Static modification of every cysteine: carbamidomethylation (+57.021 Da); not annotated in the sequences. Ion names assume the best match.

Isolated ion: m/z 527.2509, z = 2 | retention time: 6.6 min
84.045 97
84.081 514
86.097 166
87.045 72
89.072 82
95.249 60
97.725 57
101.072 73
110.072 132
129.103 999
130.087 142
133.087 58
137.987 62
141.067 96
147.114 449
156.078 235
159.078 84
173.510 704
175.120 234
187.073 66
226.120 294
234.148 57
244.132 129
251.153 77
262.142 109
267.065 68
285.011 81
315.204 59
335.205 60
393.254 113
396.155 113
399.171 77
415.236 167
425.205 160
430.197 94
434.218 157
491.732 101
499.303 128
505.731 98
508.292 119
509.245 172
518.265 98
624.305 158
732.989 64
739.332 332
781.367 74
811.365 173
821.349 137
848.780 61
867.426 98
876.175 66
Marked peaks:
mz,ion
147.114,y1 +K
262.142,y2 +D
425.205,y3 +Y
624.305,y5 +AQ
739.332,y6 +D
867.426,y7 +K
434.218,y7(2+)
491.732,y8(2+) +D
187.073,b2 +AD
430.197,b4 +KD
129.103,y1-H2O
130.087,y1-NH3
244.132,y2-H2O
159.078,a2
84.045,immonium Q-NH3
84.081,immonium K-NH3
101.072,immonium Q
Interpretation: ADKDAQYDK
Certainty: 0.99
Formula: C44H68N12O18; Calculated monoisotopic mass: 1052.4775 Da; Precursor error: +9.3 ppm; Explained intensity: 47%; Bond coverage: 7 of 8; Source protein: Homocitrate dehydratase, mitochondrial (ACO2, P39533); Organism: Saccharomyces cerevisiae; Observed mass: 1052.487 Da

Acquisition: Derived from Saccharomyces cerevisiae. Recorded for this sample: method: nano C18 LC, Orbitrap Fusion DDA, label-free. Digested with trypsin. Which fragmentation method? HCD.